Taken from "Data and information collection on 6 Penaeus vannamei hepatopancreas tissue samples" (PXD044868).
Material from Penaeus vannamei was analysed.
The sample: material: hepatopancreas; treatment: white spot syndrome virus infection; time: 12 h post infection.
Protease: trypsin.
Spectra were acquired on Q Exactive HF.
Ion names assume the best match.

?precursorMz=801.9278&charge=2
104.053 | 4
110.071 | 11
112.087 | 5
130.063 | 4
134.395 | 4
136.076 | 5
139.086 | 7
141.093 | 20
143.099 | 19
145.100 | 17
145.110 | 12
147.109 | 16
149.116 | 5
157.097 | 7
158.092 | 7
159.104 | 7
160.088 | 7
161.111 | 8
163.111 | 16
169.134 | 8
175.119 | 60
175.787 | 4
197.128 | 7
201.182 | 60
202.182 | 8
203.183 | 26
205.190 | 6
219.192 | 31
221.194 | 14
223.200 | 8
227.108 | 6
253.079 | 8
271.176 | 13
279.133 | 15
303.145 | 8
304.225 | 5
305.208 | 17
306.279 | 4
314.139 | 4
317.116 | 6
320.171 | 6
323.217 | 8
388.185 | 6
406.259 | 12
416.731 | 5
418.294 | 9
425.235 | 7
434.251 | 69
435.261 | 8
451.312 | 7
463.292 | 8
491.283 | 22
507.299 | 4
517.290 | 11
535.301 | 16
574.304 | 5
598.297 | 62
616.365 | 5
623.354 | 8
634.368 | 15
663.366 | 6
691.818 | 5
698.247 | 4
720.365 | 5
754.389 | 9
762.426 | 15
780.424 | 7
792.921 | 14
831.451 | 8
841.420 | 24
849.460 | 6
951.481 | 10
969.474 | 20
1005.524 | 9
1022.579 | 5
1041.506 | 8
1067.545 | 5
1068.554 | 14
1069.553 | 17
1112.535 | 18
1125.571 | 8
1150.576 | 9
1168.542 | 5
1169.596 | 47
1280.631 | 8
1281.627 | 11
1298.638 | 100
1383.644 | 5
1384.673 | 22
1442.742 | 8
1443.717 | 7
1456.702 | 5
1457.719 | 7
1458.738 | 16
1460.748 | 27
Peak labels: y1 175.119 | y5 623.354 | y6 754.389 | y7 841.420 | y8 969.474 | y9 1068.554 | y10 1169.596 | b1 434.251 | b2 535.301 | b3 634.368 | b4 762.426 | b5 849.460 | y1-NH3 158.092 | y2-NH3 271.176 | b2-H2O 517.290 | b3-H2O 616.365 | b5-H2O 831.451 | b8-H2O 1150.576 | a1 406.259 | parent-H2O++ 792.921 | M immonium 104.053 | R-NH3 immonium 112.087 | y9 iso1 1069.553
Best hit: (itraq8)-ETVQSMSTFLR (prob. 0.99)
PTMs: an iTRAQ 8-plex tag on the N-terminus; Formula: C62[13C]7H115N18[15N]O22S; Precursor error: +1.3 ppm; Share of listed intensity explained: 32%; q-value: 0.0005; Source protein: Protein disulfide-isomerase A5 (C7M84_003451, A0A423TN25); Organism: Penaeus vannamei